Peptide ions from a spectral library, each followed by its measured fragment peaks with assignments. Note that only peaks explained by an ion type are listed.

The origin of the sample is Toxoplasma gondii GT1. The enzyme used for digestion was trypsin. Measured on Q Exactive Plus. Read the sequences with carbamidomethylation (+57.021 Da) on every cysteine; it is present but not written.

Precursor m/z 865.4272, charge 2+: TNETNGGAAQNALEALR
175.118   56 = y1
199.070   15 = b2-NH3
216.097   87 = b2
328.114   14 = b3-NH3
345.141   59 = b3
359.237   29 = y3
488.283   32 = y4
601.366   19 = y5
672.403   14 = y6
786.450   63 = y7
914.513   34 = y8
985.538   100 = y9
1056.573   33 = y10
1113.603   28 = y11
1170.622   67 = y12
1284.664   93 = y13
1385.713   73 = y14
How sure: 0.99

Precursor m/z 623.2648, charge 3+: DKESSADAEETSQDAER
175.119   32 = y1
304.162   24 = y2
373.174   30 = b3
375.196   23 = y3
490.225   36 = y4
618.286   31 = y5
705.324   100 = y6
733.298   38 = b7
804.330   30 = b8
806.364   50 = y7
How sure: 0.99

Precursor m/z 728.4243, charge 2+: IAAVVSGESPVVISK
102.055   8 = E immonium
129.102   66 = y1-H2O
130.086   9 = y1-NH3
143.118   21 = int. AV-CO
147.113   14 = y1
157.134   11 = a2
171.113   19 = int. AV
185.092   8 = int. SP
185.128   56 = b2
197.129   7 = int. PV
199.144   5 = int. VV
213.158   3 = int. VI
234.144   24 = y2
242.150   25 = int. AAV
256.165   100 = b3
270.181   5 = int. AVV
296.197   9 = int. PVV
327.238   40 = a4
341.218   20 = int. AAVV
347.228   16 = y3
355.233   38 = b4
383.226   4 = int. SPVV
409.280   5 = int. PVVI
426.308   7 = a5
446.297   14 = y4
454.298   4 = b5
496.314   4 = int. PVVIS
642.420   22 = y6
858.485   10 = y8
915.516   38 = y9
1002.545   80 = y10
1101.612   55 = y11
1271.717   3 = y13
How sure: 0.99

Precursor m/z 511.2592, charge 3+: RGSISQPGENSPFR
120.081   21 = F immonium
127.087   13 = int. PG-CO
155.082   24 = int. PG
175.119   56 = y1
198.087   7 = int. SQ-H2O
216.098   11 = int. SQ
242.136   6 = b5-H2O 2+
284.124   26 = int. PGE
301.161   16 = b3
386.251   22 = a4
414.245   48 = b4
419.238   23 = y3
443.215   6 = y8-H2O 2+
452.220   63 = y8 2+
483.267   59 = b5-H2O
501.279   49 = b5
506.269   25 = y4
601.341   53 = a6
603.287   5 = y5-NH3
620.315   58 = y5
629.335   100 = b6
749.360   29 = y6
783.406   6 = b8
789.355   12 = y7-NH3
806.377   56 = y7
903.430   84 = y8
How sure: 0.99